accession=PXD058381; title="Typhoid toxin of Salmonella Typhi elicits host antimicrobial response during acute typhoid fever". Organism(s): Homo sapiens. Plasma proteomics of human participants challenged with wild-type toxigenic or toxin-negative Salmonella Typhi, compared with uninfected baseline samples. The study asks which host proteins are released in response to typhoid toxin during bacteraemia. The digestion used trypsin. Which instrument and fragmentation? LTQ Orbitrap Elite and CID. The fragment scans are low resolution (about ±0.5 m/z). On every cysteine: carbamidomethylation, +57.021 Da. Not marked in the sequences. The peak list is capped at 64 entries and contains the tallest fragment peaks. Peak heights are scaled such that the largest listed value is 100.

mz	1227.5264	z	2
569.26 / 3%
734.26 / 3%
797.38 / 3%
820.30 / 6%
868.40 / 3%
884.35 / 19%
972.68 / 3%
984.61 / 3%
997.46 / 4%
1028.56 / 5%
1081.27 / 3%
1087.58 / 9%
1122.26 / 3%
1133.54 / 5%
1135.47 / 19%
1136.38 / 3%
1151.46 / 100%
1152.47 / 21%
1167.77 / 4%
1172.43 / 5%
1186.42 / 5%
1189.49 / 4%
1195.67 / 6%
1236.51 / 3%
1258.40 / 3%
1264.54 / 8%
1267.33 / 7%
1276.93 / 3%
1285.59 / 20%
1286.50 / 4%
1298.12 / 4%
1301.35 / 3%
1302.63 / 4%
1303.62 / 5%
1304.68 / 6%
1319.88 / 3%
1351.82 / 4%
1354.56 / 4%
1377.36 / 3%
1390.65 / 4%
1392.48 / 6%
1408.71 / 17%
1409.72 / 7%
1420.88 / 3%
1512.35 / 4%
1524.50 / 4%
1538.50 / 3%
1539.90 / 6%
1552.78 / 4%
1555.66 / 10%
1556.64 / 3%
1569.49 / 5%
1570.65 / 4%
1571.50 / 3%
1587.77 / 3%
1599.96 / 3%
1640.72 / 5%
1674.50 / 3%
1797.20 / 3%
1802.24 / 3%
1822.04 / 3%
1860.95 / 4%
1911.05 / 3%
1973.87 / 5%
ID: MYSVN[Ammonia-loss]GYTFGSLPGLSM[Oxidation]CAEDR
Confidence: 0.35
Alternative assignments: another sequence or form - 0.65
Fragment assignments: 797.38 (y6), 884.35 (y7), 997.46 (y8), 1133.54 (y10-H2O), 1151.46 (y10), 1152.47 (y10 13C), 1172.43 (b11-H2O), 1264.54 (y11), 1285.59 (b12-H2O), 1303.62 (b12), 1390.65 (y13-H2O), 1408.71 (y13), 1409.72 (y13 13C), 1552.78 (b15-H2O), 1555.66 (y14), 1556.64 (y14 13C), 1640.72 (b16-NH3), 1973.87 (y18)